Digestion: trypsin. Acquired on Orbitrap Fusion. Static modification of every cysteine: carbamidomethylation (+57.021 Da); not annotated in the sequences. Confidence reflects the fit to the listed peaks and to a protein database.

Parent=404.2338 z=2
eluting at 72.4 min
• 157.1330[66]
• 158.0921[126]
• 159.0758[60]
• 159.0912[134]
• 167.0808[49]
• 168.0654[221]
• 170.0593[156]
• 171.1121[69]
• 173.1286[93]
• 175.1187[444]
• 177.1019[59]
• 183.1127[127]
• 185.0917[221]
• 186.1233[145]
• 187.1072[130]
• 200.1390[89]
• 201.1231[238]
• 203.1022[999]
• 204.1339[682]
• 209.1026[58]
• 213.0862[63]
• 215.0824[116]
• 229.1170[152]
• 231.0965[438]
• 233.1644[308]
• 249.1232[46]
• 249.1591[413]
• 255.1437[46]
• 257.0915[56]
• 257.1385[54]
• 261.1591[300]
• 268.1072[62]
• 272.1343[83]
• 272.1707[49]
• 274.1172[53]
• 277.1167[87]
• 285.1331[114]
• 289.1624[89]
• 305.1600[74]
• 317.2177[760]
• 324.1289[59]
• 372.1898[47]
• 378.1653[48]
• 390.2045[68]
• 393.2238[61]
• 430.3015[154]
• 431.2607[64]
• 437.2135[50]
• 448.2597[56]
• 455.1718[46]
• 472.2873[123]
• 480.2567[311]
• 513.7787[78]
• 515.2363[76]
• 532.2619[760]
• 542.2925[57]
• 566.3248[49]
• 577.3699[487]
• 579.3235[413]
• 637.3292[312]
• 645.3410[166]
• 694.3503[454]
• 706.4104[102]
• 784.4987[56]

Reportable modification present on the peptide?
None.

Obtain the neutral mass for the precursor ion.
806.453 Da, the result of (m/z minus 1.00728) times 2.

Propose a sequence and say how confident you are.
TEFILGK
Conf.: very high, 99%
Lower-ranked matches: none

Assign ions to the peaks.
186.1233  y2-H2O+
187.1072  y2-NH3+
203.1022  a2+
204.1339  y2+
213.0862  b2-H2O+
231.0965  b2+
317.2177  y3+
372.1898  int(EFI-H2O)
378.1653  b3+
390.2045  int(EFI)
430.3015  y4+
577.3699  y5+
706.4104  y6+
Further peaks fit a co-eluting peptide: IDVSAFR/2 at m/z 404.22, with y1+ 175.1187, b2+ 229.1170, y3+ 393.2238, y4+ 480.2567, y5+ 579.3235, y6+ 694.3503